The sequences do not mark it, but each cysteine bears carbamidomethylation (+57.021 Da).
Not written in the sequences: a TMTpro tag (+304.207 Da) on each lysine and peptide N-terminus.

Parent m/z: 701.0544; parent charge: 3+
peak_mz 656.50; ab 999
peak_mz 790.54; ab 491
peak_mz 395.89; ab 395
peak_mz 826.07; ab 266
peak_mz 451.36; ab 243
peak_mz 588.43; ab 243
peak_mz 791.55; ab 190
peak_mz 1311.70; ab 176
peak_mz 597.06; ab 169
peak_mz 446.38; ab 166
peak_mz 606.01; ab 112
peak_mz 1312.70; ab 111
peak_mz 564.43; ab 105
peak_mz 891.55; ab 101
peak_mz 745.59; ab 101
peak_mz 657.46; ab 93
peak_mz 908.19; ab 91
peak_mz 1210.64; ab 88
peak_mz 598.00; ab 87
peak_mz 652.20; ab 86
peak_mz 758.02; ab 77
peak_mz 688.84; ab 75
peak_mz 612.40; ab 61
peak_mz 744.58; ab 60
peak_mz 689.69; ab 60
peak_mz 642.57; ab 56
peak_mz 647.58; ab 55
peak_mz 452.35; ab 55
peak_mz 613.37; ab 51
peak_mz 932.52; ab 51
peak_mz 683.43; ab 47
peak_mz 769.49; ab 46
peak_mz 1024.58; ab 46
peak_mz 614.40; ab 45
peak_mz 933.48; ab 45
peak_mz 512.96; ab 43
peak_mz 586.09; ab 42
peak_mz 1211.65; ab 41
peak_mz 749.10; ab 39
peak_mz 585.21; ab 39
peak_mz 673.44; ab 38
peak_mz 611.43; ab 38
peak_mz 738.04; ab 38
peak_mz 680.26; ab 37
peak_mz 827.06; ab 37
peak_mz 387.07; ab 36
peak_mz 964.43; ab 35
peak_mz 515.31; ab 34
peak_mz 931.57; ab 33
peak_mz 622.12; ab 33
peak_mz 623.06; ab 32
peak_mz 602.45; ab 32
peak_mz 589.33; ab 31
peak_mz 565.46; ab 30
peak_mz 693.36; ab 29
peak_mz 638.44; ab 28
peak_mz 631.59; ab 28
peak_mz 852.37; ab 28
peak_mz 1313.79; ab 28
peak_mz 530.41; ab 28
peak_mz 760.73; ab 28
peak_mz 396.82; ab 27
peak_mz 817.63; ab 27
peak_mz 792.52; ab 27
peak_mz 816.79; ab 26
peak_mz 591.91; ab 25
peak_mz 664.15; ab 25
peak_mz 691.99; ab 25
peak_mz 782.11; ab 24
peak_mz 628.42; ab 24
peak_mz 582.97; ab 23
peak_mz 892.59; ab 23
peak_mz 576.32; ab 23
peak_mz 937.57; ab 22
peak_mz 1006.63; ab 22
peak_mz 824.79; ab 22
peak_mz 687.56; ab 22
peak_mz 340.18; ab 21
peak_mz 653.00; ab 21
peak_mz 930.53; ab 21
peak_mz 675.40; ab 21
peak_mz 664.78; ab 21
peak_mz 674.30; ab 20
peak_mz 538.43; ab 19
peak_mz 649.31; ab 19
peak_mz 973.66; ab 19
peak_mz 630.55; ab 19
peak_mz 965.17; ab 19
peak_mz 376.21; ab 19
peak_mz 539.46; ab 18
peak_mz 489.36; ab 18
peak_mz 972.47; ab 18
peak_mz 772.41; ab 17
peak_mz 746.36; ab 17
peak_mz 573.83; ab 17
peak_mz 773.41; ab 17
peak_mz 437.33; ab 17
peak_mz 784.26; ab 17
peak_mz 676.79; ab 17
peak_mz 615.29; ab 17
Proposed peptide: ELFQDSWTPELK, 0.99
Chemical formula: C85[13C]14H151N17[15N]4O28
Error: +1.2 ppm
Matched intensity: 56%
From protein: LisH domain-containing protein ARMC9 (ARMC9, Q7Z3E5)
Order not shown by the fragments: E1-D5, P9-E10
Explained peaks:
mz,ion
451.36,y(1)+
564.43,y(2)+
790.54,y(4)+
395.89,y(4)++
891.55,y(5)+
446.38,y(5)++
582.97,y(7)++
937.57,b(5)+
1024.58,b(6)+
1210.64,b(7)+
606.01,b(7)++
1311.70,b(8)+
656.50,b(8)++
826.07,b(11)++
597.06,b(7)-H2O++
452.35,y(1)+ isotope
565.46,y(2)+ isotope
791.55,y(4)+ isotope
892.59,y(5)+ isotope
1211.65,b(7)+ isotope
1312.70,b(8)+ isotope

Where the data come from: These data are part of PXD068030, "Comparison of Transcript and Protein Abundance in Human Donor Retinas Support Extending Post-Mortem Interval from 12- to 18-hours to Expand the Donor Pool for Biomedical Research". The sample under study is from Homo sapiens. Conditions of this sample: material: retina (macular punch inferior to fovea); mixed in multiplex: post-mortem interval 12 h and 18 h, 7 donors; fraction: high pH fraction 29% acetonitrile. Digest: trypsin. Instrument: Orbitrap Eclipse (fragmentation by CID). Fragment m/z values are accurate only to about 0.5.